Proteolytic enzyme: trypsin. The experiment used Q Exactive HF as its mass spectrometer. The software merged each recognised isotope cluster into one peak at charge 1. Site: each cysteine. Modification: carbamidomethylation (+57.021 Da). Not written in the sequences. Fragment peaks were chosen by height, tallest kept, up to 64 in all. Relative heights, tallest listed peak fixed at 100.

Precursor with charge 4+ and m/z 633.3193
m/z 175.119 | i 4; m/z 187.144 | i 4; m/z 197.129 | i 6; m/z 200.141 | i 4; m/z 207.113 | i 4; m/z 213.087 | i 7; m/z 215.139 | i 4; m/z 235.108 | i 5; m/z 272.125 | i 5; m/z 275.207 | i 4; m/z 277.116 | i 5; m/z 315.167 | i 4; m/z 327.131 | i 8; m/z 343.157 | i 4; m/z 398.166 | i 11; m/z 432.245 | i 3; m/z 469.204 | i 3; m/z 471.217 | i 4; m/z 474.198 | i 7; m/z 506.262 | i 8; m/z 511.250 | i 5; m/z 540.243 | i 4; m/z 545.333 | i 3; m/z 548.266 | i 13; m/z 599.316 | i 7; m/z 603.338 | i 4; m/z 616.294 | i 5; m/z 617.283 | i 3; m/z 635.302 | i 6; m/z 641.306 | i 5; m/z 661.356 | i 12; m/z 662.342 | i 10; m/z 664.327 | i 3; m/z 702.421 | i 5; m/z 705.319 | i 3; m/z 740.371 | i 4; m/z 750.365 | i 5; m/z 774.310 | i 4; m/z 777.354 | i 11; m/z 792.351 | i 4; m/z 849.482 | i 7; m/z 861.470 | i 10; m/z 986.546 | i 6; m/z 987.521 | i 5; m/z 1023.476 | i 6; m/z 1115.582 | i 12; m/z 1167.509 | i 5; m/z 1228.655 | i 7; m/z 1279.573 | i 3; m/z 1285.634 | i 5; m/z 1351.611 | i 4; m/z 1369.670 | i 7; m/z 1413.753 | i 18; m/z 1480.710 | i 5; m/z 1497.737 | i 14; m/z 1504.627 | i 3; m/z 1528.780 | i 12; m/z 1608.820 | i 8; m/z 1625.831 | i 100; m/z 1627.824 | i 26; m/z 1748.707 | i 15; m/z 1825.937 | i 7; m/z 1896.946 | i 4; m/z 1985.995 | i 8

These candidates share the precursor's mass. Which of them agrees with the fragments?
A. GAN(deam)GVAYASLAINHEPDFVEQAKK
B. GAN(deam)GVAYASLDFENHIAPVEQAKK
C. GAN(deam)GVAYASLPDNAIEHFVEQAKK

Answer: C
In terms of matched b and y ions, the counts are 12 for A, 11 for B and 15 for C.

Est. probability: 90%
Ion assignments: internal N(deam)GV 272.125; y2+ 275.207; internal PDN 327.131; internal PDNA 398.166; b6+ 471.217; internal PDNAI 511.250; y5+ 603.338; y6+ 702.421; b8+ 705.319; b9+ 792.351; y7+ 849.482; y8+ 986.546; y9+ 1115.582; y10+ 1228.655; y12+ 1413.753; y13+ 1528.780; y14-NH3+ 1608.820; y14+ 1625.831; y16+ 1825.937; y17+ 1896.946